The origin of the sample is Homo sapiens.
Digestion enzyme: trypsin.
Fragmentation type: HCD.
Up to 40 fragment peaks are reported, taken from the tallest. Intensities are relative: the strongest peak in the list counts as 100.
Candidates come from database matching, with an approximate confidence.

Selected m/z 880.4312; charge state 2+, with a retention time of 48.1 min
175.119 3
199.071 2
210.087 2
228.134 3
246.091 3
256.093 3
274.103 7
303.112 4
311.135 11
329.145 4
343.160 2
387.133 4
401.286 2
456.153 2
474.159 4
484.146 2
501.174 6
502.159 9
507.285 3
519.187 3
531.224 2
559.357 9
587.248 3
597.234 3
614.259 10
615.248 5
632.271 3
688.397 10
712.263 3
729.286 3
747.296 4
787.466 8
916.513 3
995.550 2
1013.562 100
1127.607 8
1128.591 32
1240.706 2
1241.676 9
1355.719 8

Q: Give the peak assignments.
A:
175.119: y1
401.286: y3
559.357: y5
688.397: y6
787.466: y7
916.513: y8
1013.562: y9
507.285: y9++
1128.591: y10
1241.676: y11
1355.719: y12
274.103: b3
519.187: b5
632.271: b6
747.296: b7
995.550: y9-H2O
199.071: b2-H2O
256.093: b3-H2O
387.133: b4-H2O
501.174: b5-H2O
502.159: b5-NH3
614.259: b6-H2O
615.248: b6-NH3
729.286: b7-H2O
228.134: NL internal
246.091: MN internal
303.112: GMN internal
343.160: NLN[Deamidated] internal

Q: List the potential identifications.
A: ESGMNLN[Deamidated]PEVEGTLIR (99%)

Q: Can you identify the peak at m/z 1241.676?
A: What appears at m/z 1241.676 is y11, namely the last 11 residues (LNPEVEGTLIR), charge 1+.

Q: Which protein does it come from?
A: Ribosome-recycling factor, mitochondrial (MRRF, Q96E11), residues 164 to 179.

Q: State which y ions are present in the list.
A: y1, y3, y5, y6, y7, y8, y9, y10, y11 and y12.

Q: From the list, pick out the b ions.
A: b3, b5, b6 and b7.